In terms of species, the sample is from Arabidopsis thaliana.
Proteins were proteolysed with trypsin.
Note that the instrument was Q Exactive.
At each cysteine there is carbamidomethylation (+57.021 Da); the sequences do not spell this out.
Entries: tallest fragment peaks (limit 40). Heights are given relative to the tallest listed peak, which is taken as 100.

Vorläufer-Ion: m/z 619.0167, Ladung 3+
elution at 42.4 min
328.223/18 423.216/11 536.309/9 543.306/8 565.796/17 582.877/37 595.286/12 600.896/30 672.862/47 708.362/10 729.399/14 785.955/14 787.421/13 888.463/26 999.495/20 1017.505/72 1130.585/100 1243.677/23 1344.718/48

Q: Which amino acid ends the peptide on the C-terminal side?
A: Lysine, i.e. K.

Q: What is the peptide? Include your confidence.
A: NGLLITLLETNHLFEK [99%]

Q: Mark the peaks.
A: 328.223 (int LIT), 423.216 (y3), 536.309 (y4), 565.796 (y9²⁺), 672.862 (y11²⁺), 729.399 (y12²⁺), 785.955 (y13²⁺), 787.421 (y6), 888.463 (y7), 999.495 (y8-H2O), 1017.505 (y8), 1130.585 (y9), 1243.677 (y10), 1344.718 (y11)

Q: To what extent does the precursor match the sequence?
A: Theoretical m/z = 619.0156, thus error = +1.7 ppm.

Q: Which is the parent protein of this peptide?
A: Probable inactive shikimate kinase like 2, chloroplastic (SKL2, O82290), residues 122 to 137; the same sequence is also encoded elsewhere (other genes: 1).